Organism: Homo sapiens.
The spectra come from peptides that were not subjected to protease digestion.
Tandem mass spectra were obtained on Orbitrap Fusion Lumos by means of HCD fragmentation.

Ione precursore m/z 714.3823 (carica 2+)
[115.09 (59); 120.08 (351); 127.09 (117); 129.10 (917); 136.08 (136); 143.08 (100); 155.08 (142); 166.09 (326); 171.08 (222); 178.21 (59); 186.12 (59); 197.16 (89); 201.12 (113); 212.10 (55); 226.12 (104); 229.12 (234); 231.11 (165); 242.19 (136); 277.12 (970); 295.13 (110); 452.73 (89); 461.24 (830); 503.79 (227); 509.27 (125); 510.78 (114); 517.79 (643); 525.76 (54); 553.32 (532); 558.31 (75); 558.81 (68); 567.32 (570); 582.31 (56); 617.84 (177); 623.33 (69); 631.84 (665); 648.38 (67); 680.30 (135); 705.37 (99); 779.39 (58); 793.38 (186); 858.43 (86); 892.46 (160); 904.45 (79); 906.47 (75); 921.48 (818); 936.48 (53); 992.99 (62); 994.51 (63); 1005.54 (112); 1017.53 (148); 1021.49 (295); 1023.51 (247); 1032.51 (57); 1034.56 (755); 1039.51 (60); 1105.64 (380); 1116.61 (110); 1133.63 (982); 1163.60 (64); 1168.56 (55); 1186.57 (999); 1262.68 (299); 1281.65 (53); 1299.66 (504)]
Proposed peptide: KLYSRTGDIVEF
Certainty: very strong, 99%
Calculated mass: 1426.7456 Da | Precursor error: +3.1 ppm | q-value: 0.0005 | Protein match: Complement factor H-related protein 2 (CFHR2, P36980) | Measured neutral mass: 1426.750 Da | Residues whose order the peaks leave open: T6-D8
Marked peaks: imm(F) = 120.08, imm(Y) = 136.08, y1 = 166.09, internal DI-CO = 201.12, internal DI = 229.12, b2 = 242.19, y2-H2O = 277.12, y2 = 295.13, b8-NH3²⁺ = 452.73, b8²⁺ = 461.24, b9-NH3²⁺ = 509.27, b9²⁺ = 517.79, b10-H2O²⁺ = 558.31, b10-NH3²⁺ = 558.81, b10²⁺ = 567.32, b11-NH3²⁺ = 623.33, b11²⁺ = 631.84, b5 = 648.38, precursor-H2O²⁺ = 705.37, b8-NH3 = 904.45, b8 = 921.48, y8 = 936.48, b9-NH3 = 1017.53, y9 = 1023.51, b9 = 1034.56, a10 = 1105.64, b10-NH3 = 1116.61, b10 = 1133.63, y10-H2O = 1168.56, y10 = 1186.57, b11 = 1262.68, y11-H2O = 1281.65, y11 = 1299.66